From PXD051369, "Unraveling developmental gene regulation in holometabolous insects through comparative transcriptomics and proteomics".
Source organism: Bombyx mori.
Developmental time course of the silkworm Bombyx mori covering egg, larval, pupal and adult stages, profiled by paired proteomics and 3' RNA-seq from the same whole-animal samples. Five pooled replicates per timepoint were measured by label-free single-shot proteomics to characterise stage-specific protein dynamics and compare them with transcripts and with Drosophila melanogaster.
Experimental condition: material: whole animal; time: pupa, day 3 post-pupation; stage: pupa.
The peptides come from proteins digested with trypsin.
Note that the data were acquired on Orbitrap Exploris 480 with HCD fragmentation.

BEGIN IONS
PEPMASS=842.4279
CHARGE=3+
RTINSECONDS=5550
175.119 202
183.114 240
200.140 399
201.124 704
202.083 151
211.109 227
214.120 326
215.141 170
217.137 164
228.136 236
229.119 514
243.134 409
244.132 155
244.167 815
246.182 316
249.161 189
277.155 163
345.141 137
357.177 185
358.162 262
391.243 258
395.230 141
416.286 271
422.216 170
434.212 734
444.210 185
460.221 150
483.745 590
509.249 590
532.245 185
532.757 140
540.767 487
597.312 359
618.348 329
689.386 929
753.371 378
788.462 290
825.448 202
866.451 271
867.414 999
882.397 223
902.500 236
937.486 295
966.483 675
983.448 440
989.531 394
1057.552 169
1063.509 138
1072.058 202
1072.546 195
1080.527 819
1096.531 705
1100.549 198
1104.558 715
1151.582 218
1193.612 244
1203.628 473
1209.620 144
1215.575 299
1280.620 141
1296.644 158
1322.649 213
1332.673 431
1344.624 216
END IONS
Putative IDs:
* LNH[+57.0215]SPFNVNIEVDSNVASDAVVK [moderate]
Observed mass: 2524.262 Da
Fragment annotation:
246.182: y2
416.286: y4
618.348: y6
689.386: y7
788.462: y8
902.500: y9
989.531: y10
1104.558: y11
1203.628: y12
1332.673: y13
228.136: b2
422.216: b3
509.249: b4
753.371: b6
867.414: b7
434.212: b7 2+
966.483: b8
483.745: b8 2+
1080.527: b9
540.767: b9 2+
1193.612: b10
597.312: b10 2+
1322.649: b11
211.109: b2-NH3
1063.509: b9-NH3
200.140: a2
201.124: internal-EV-CO
202.083: internal-SN
214.120: internal-NV
215.141: internal-IE-CO
229.119: internal-EV
243.134: internal-IE
345.141: internal-ASDA
357.177: internal-NIE